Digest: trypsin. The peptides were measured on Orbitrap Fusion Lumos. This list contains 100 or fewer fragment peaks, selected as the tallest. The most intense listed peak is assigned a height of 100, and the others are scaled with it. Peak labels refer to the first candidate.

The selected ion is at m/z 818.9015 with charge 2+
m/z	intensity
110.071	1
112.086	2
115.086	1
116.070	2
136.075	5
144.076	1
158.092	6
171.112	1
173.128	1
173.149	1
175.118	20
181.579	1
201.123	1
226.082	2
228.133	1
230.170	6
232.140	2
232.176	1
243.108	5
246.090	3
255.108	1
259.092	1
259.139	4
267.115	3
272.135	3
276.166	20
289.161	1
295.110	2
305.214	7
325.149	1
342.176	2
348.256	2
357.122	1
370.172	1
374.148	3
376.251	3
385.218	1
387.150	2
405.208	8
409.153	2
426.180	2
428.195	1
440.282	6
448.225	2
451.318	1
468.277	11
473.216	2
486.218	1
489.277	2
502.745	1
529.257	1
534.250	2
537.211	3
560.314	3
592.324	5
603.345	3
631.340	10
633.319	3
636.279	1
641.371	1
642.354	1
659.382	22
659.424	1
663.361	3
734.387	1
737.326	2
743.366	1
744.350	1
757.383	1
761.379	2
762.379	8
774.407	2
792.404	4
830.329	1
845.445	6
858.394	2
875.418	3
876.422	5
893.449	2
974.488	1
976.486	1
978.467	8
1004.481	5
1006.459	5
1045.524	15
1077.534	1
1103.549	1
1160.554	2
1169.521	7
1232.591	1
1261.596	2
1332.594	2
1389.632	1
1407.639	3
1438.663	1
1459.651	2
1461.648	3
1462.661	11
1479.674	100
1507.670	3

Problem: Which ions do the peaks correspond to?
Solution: 112.086 imm. R-NH3 | 136.075 imm. Y | 158.092 y(1)-NH3 | 175.118 y(1) | 259.139 y(2)-NH3 | 276.166 y(2) | 305.214 intact tag | 342.176 int. NQV | 374.148 int. MNQ | 405.208 y(3) | 409.153 int. YMN | 440.282 a(1) | 468.277 b(1) | 473.216 int. MNQV | 486.218 int. QVEE | 534.250 y(4) | 537.211 int. YMNQ | 603.345 a(2) | 631.340 b(2) | 633.319 y(5) | 734.387 a(3) | 743.366 y(6)-H2O | 744.350 y(6)-NH3 | 761.379 y(6) | 762.379 b(3) | 858.394 y(7)-NH3 | 875.418 y(7) | 876.422 b(4) | 976.486 a(5) | 1004.481 b(5) | 1006.459 y(8) | 1103.549 b(6) | 1169.521 y(9) | 1232.591 b(7)

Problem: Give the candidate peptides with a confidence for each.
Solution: [TMTpro]-YYMNQVEETR 0.99

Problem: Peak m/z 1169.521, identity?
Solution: Peak m/z 1169.521 -> y(9): the last 9 residues (YMNQVEETR), charge 1+.

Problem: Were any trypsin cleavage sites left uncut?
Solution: No, none.